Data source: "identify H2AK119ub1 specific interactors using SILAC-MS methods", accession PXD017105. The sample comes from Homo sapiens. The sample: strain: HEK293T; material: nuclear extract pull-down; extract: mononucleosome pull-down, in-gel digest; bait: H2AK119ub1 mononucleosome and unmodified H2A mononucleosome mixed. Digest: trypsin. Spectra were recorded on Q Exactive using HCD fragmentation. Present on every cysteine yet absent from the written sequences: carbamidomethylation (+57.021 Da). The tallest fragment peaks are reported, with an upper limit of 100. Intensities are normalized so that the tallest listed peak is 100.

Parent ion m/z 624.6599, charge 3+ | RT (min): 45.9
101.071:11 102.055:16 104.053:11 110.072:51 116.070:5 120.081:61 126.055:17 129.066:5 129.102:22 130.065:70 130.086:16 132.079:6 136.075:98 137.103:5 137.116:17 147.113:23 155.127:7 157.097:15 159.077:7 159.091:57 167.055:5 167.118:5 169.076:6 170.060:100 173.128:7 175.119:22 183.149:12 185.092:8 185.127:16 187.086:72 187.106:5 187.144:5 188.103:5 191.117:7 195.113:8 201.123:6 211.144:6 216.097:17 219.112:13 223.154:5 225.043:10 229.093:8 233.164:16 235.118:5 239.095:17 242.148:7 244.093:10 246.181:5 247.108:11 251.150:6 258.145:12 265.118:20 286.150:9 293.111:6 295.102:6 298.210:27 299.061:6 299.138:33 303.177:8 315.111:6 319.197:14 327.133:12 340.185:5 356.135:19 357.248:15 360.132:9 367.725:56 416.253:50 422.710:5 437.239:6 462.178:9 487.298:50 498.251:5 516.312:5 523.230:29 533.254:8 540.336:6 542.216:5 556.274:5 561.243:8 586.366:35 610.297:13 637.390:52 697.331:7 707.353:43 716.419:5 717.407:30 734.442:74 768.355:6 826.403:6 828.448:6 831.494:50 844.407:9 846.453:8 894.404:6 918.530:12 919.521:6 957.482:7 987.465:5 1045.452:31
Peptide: NTEK[Label:13C(6)15N(2)]ESAWSPPPIEIR[Label:13C(6)15N(4)]
Est. probability: 0.99
Also possible: none close
Calculated mass: 1870.9544 Da | Bonds covered: 11 of 15 | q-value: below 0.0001 | From protein: Protein ELYS (AHCTF1, Q8WYP5) | Protein positions: 2204-2219 | Species: Homo sapiens | Order not shown by the fragments: N1-T2, E3-E5, I13-E14
Peak labels: 734.442 y6, 159.091 imm W, 367.725 y6++, 637.390 y5, 831.494 y7, 416.253 y7++, 717.407 y6-NH3, 298.210 y2, 216.097 b2, 102.055 imm E, 185.127 y1, 319.197 y5++, 610.297 b5, 918.530 y8, 327.133 b3-H2O, 697.331 b6, 437.239 int(PPIE), 768.355 b7, 540.336 y4, 188.103 a2, 340.185 int(PIE), 167.118 y1-H2O